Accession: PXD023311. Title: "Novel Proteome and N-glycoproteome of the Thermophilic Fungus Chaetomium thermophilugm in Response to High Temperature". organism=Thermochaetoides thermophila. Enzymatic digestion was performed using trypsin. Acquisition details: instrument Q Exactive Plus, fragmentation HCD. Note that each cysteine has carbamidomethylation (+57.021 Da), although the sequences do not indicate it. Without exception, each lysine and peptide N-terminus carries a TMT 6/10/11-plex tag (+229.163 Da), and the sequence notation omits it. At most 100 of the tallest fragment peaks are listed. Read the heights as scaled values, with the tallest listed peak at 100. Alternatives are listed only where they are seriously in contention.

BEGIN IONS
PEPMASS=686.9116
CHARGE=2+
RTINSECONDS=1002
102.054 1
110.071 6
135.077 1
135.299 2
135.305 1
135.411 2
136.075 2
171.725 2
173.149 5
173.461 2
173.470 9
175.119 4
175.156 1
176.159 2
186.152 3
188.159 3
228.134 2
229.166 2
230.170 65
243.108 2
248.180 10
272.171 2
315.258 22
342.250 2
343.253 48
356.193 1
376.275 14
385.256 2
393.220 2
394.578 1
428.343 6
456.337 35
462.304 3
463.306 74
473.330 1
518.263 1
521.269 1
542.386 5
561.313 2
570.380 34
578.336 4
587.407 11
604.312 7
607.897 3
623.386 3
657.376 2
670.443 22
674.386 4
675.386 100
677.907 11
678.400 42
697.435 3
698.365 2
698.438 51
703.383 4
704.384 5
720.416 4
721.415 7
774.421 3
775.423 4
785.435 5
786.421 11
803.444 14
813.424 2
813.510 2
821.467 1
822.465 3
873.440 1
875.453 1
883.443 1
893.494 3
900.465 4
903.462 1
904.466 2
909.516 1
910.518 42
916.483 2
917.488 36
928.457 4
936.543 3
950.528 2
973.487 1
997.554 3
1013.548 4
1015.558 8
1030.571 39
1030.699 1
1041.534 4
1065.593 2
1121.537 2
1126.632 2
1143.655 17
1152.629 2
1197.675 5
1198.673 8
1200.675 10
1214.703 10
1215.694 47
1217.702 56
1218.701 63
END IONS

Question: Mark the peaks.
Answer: {"y1": 376.28, "y2": 463.31, "y3": 578.34, "y4": 675.39, "y5": 803.44, "y6": 917.49, "y7": 1030.57, "b1": 343.25, "b2": 456.34, "b3": 570.38, "b4": 698.44, "b6": 910.52, "b7": 997.55, "y3-NH3": 561.31, "y4-H2O": 657.38, "y5-H2O": 785.44, "y5-NH3": 786.42, "y5-H2O 2+": 393.22, "y6-NH3": 900.47, "y7-NH3": 1013.55, "b6-NH3": 893.49, "a1": 315.26, "a2": 428.34, "a3": 542.39, "a4": 670.44, "prec-H2O 2+": 677.91, "prec-NH3 2+": 678.40, "internal LN": 228.13, "internal NQ": 243.11, "internal LNQ": 356.19, "intact tag": 230.17}

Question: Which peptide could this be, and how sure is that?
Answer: LLNQPDSK (0.99)

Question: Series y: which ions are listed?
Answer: y1, y2, y3, y4, y5, y6 and y7.